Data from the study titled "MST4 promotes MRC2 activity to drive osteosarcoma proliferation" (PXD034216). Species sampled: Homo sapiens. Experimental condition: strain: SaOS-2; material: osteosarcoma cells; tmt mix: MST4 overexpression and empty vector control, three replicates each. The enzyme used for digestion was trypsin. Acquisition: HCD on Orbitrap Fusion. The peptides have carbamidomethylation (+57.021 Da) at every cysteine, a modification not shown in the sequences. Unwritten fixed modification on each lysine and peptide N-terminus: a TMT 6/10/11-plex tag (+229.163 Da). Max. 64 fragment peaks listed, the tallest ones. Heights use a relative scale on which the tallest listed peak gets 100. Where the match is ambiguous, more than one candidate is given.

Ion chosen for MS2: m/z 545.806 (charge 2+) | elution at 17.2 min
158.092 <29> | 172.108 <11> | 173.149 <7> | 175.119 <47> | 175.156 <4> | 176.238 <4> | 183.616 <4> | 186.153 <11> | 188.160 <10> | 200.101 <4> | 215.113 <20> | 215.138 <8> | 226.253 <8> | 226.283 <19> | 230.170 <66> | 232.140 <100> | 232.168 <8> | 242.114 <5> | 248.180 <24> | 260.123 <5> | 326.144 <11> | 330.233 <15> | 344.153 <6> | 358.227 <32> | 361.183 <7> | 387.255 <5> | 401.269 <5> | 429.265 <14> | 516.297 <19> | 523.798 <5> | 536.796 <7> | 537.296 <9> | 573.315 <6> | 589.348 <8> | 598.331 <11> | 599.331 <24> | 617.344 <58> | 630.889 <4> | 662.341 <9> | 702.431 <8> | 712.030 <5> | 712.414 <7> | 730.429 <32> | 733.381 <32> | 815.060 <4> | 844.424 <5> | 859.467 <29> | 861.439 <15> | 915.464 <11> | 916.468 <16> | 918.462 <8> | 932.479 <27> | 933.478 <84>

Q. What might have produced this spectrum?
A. QASTLEGR
Conf.: 99%

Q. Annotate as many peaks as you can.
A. {"y1-NH3": 158.092, "y1": 175.119, "y2-NH3": 215.113, "int TL": 215.138, "whole tag": 230.170, "y2": 232.140, "int AST-H2O": 242.114, "int AST": 260.123, "a1": 330.233, "y3-NH3": 344.153, "b1": 358.227, "y3": 361.183, "a2": 401.269, "b2": 429.265, "b3": 516.297, "precursor-H2O²⁺": 536.796, "precursor-NH3²⁺": 537.296, "a4": 589.348, "b4-H2O": 599.331, "b4": 617.344, "y6": 662.341, "a5": 702.431, "b5-H2O": 712.414, "b5": 730.429, "y7": 733.381, "b6": 859.467}

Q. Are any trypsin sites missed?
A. No missed cleavages.

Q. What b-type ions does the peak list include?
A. b1, b2, b3, b4, b5 and b6.

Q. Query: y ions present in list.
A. y1, y2, y3, y6 and y7.

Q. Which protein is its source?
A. Exosome complex exonuclease RRP44 (DIS3, Q9Y2L1), residues 389 to 396.